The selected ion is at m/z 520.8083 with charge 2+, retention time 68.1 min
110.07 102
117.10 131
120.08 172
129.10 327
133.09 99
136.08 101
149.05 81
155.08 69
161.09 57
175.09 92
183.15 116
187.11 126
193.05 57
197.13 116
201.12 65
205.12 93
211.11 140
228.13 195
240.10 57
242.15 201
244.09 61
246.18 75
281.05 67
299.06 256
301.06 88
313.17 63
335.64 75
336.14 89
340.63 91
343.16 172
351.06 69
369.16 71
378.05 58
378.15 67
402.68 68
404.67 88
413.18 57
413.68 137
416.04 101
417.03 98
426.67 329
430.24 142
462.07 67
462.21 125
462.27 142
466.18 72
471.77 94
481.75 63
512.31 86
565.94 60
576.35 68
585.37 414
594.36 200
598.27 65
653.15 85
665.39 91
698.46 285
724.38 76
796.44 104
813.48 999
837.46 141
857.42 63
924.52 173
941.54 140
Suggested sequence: VQDLPRLSI 99%
Modifications: none
Formula: C46H81N13O14
Precursor error: -0.5 ppm
Bonds covered: 4 of 8
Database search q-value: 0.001
Source protein: Tubulin epsilon chain (TUBE1, Q9UJT0)
Organism: Homo sapiens
Neutral mass: 1039.602 Da
Stretches of unproven order: P5-I9
Ion assignments: 201.12 (y2-H2O), 211.11 (b2-NH3), 228.13 (b2), 343.16 (b3), 462.27 (y8-H2O^2+), 585.37 (y5), 698.46 (y6), 813.48 (y7), 924.52 (y8-NH3), 941.54 (y8)

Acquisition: The sample comes from Homo sapiens. Conditions of this sample: extract: HLA-I bound peptides (immunoprecipitation). Protease digestion: not performed. Setup: Orbitrap Fusion Lumos, HCD.